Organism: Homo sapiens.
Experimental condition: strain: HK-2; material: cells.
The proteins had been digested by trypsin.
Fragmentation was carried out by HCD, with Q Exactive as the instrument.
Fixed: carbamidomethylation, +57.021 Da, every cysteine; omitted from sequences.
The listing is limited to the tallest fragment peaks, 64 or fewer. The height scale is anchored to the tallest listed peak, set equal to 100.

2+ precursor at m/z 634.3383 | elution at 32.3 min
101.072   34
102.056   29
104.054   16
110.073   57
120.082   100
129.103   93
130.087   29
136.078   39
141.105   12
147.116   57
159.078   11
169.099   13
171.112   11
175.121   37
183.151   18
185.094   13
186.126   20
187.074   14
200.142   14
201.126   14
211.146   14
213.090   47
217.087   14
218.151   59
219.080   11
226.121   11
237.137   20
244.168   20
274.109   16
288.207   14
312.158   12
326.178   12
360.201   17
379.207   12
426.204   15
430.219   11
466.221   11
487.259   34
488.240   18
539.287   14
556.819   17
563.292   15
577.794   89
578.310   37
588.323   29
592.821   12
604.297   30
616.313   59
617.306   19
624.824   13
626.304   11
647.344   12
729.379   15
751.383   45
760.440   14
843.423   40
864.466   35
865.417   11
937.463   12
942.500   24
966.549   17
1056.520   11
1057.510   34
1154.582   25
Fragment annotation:
m/z 102.056: imm. E
m/z 129.103: y1-H2O
m/z 130.087: y1-NH3
m/z 147.116: y1
m/z 183.151: a2
m/z 200.142: y2-H2O
m/z 201.126: y2-NH3
m/z 211.146: b2
m/z 218.151: y2
m/z 312.158: PDV internal
m/z 326.178: b3
m/z 426.204: PDVN internal
m/z 487.259: y5
m/z 539.287: b5
m/z 577.794: y11++
m/z 729.379: y7
m/z 843.423: y8
m/z 942.500: y9
m/z 1057.510: y10
m/z 1154.582: y11
Peptide candidates:
1. IPDVNIEGPDAK (secure, 99%)
Mods: none
Formula: C55H90N14O20
Matched intensity: 39%
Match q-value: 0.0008
Measured neutral mass: 1266.662 Da
Specificity: one end was not made by the enzyme
Stretches of unproven order: I6-E7, G8-D10